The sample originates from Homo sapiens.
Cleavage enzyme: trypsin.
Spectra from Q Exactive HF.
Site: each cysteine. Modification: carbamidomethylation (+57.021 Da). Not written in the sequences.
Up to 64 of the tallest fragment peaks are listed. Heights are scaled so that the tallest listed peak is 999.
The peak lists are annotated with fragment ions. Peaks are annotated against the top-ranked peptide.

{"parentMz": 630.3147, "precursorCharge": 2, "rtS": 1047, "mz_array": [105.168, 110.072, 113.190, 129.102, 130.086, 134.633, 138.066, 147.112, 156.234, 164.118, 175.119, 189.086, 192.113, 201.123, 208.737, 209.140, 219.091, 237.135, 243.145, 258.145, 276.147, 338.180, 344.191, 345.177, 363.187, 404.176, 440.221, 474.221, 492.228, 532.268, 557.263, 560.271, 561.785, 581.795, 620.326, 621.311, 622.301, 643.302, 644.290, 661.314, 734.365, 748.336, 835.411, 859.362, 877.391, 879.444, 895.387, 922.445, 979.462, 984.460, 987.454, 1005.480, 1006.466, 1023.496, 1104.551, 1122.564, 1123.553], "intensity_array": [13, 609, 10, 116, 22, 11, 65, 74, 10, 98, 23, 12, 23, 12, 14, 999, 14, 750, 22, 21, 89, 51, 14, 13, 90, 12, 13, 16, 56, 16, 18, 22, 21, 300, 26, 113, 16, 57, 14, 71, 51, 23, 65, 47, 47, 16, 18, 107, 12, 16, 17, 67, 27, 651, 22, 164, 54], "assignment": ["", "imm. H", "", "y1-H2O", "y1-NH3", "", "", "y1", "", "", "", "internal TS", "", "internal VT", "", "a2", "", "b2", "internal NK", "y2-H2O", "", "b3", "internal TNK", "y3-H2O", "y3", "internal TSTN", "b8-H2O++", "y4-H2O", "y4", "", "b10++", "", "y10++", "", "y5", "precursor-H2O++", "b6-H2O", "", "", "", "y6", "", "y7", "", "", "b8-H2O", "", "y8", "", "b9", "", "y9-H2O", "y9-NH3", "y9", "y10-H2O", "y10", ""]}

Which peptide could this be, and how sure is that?
1. HVTSTNKESEK [firm, 99%]

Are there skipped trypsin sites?
The enzyme failed to cut after K7, giving a count of 1.